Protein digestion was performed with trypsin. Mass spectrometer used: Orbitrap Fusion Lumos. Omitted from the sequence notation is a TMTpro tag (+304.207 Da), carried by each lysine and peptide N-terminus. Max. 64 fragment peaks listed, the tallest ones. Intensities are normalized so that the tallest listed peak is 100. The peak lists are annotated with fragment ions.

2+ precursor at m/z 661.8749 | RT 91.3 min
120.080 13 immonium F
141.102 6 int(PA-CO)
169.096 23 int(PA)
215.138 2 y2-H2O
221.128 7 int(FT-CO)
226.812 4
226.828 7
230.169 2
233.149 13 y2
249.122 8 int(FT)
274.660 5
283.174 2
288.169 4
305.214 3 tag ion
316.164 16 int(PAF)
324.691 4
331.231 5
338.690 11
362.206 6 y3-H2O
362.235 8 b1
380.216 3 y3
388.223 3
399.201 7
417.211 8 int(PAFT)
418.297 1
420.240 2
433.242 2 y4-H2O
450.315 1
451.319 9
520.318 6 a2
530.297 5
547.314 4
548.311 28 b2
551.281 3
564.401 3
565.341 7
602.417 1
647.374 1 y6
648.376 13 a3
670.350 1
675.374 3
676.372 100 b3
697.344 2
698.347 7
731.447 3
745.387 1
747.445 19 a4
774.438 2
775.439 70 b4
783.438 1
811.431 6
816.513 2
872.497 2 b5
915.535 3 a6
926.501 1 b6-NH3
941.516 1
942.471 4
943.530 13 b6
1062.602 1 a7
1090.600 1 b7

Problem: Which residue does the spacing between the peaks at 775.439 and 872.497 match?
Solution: Here the gap is 97.058, a match for proline (P) with its residue mass of 97.053.

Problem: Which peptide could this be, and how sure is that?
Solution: GWQVPAFTL
Probability correct: 0.99
Other possibilities: none

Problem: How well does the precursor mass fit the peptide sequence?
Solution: Taking 661.8750 as the calculated m/z, the error equals -0.2 ppm.

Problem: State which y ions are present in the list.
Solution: y2, y3 and y6.